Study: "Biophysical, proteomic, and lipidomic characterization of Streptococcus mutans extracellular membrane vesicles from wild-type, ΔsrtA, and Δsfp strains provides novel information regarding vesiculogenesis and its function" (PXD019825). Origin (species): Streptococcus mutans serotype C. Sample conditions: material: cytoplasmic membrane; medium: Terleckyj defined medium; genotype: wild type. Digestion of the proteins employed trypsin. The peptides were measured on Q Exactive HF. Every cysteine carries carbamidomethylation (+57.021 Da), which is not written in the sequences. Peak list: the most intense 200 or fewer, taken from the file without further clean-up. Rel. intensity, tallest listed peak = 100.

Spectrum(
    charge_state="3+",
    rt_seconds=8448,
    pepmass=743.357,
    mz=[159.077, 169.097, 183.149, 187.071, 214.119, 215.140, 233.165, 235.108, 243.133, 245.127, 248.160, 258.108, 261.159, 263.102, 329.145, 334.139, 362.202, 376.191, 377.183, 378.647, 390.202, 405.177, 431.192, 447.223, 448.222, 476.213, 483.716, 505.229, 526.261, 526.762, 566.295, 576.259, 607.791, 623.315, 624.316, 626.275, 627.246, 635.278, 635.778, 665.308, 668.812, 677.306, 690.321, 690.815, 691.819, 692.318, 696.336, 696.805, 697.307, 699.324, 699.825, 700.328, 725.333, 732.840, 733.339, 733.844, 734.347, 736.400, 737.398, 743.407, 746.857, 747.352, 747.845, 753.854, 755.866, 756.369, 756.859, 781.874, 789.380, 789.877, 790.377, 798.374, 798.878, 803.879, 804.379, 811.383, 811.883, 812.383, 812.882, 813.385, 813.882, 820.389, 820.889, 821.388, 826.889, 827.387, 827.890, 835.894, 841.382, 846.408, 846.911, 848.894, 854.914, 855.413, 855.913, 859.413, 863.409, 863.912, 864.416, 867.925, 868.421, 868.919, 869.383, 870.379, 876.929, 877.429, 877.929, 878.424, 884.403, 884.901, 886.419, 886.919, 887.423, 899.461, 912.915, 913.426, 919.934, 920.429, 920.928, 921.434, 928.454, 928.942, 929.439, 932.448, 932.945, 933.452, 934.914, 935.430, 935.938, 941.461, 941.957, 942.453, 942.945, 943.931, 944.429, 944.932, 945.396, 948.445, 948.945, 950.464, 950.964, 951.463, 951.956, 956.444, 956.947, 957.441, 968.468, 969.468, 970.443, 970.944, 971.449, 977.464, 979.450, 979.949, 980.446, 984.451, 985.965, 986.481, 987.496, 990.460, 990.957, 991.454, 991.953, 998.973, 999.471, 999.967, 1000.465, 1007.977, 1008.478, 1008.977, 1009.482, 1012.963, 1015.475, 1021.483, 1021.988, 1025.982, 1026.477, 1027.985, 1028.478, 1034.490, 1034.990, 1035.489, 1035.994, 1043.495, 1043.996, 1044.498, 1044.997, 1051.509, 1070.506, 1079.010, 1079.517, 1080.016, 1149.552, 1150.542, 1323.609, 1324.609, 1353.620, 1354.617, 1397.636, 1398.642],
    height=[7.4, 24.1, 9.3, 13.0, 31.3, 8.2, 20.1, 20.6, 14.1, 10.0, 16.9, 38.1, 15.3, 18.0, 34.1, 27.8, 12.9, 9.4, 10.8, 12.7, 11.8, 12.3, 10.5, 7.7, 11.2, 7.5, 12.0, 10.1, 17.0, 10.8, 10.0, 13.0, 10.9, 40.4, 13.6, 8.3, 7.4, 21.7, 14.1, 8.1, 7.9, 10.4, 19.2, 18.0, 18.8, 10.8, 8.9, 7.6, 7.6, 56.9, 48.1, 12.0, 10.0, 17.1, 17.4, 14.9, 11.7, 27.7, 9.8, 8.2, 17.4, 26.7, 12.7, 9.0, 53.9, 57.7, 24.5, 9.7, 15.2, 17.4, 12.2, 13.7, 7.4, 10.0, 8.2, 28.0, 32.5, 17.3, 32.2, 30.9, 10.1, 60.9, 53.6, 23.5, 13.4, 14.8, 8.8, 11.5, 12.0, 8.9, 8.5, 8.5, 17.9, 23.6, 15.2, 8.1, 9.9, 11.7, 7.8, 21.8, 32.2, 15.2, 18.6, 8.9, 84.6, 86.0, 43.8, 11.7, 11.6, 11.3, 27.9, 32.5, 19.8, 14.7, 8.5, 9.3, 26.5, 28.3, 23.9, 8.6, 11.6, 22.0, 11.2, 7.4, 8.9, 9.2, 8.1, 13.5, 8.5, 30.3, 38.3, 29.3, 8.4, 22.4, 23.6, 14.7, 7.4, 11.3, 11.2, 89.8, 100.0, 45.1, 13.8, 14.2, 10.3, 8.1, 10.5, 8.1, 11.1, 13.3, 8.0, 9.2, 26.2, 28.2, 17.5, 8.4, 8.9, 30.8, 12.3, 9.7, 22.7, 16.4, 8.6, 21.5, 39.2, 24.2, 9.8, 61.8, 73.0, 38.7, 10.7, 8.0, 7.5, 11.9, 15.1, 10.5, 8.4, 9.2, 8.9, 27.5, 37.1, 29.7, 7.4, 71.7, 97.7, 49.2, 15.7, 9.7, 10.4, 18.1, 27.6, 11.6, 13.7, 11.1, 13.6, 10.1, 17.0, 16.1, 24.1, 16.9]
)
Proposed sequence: no peptide assigned